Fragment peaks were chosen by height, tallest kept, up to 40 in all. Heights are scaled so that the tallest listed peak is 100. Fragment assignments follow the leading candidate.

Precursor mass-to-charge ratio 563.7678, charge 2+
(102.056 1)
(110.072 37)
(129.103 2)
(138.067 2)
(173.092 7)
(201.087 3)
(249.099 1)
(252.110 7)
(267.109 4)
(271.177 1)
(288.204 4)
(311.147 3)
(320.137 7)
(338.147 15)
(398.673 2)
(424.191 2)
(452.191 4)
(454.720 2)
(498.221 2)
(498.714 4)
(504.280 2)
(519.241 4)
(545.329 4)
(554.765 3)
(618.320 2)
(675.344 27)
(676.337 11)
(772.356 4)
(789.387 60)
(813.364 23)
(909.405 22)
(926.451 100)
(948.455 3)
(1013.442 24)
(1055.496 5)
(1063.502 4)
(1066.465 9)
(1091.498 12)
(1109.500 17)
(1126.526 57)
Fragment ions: y(2) +RI at 288.204, y(4) +SE at 504.280, y(5) +N at 618.320, y(6) +G at 675.344, y(7) +N at 789.387, y(8) +H at 926.451, y(9) +E at 1055.496, b(2) +AE at 201.087, b(3) +H at 338.147, b(4) +N at 452.191, b(9)++ at 498.221, y(2)-NH3 at 271.177, y(7)-NH3 at 772.356, y(8)-H2O++ at 454.720, y(9)-H2O++ at 519.241, b(3)-H2O at 320.137, a(2) at 173.092, precursor-H2O++ at 554.765, precursor at 1126.526, internal EH-H2O at 249.099, internal HN at 252.110, internal EH at 267.109, imm E at 102.056, imm H at 110.072
Putative IDs: {"AEHNGNSERI": "firm, 99%"}
Mods: none | Matched intensity: 71% | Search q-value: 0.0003 | Order taken from the database: S7-E8

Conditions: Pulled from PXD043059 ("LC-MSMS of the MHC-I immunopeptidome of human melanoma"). The biological material was derived from Homo sapiens. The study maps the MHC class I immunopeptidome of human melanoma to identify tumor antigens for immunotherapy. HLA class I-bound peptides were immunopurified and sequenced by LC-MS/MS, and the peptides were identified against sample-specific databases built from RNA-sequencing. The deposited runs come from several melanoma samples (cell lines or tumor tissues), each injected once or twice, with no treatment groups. Protease treatment was omitted before the peptides were measured. Which instrument? orbitrap.